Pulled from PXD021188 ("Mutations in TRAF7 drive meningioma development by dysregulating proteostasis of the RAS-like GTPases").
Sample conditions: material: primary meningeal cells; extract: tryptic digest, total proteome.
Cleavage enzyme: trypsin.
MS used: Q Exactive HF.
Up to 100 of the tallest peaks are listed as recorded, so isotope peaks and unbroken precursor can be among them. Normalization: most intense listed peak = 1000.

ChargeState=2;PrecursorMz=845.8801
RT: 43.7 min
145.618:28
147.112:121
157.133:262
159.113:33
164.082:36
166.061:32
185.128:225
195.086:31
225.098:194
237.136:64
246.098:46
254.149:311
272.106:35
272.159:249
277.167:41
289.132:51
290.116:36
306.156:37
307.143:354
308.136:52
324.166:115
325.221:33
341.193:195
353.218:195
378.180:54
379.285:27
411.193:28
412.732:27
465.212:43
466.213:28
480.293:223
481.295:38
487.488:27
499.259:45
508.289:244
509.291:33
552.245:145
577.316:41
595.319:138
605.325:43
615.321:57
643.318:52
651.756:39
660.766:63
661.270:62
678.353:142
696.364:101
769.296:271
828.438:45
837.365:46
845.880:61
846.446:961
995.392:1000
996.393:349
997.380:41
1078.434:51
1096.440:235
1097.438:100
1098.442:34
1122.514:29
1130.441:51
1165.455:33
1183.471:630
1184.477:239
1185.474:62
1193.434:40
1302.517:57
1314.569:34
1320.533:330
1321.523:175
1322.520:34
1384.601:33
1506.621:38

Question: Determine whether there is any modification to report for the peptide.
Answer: Yep: carbamidomethylation on C11 and carbamidomethylation on C15.

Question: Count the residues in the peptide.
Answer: It has 16 residues.

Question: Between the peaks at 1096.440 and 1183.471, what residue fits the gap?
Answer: The step is 87.031; serine (S) has residue mass 87.032 and matches it.

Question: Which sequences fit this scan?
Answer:
* AISVHSTPEGC[Carbamidomethyl]SSAC[Carbamidomethyl]K (confidence 0.99)

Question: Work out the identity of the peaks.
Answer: y1 147.11, y2 307.14, y3 378.18, y4 465.21, y5 552.25, y7 769.30, y9 995.39, y10 1096.44, y11 1183.47, y12 1320.53, y12^2+ 660.77, y14 1506.62, b2 185.13, b3 272.16, b5 508.29, b6 595.32, b7 696.36, b14 1384.60, y2-18 289.13, y2-17 290.12, y10-18 1078.43, y11-18 1165.46, y12-18 1302.52, y12-18^2+ 651.76, b3-18 254.15, b4-18 353.22, b7-18 678.35, a2 157.13, a5 480.29, prec-17^2+ 837.37, prec^2+ 845.88, internal HS 225.10, internal VH 237.14, internal SVH-18 306.16, internal SVH 324.17, y4 isotope 466.21, a5 isotope 481.30, b5 isotope 509.29, y12^2+ isotope 661.27, y9 isotope 996.39, y10 isotope 1097.44, y10 2nd isotope 1098.44, y11 isotope 1184.48, y11 2nd isotope 1185.47

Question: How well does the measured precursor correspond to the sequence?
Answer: The computed m/z is 845.8798; the error is therefore +0.3 ppm.

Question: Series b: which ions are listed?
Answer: b2, b3, b5, b6, b7 and b14.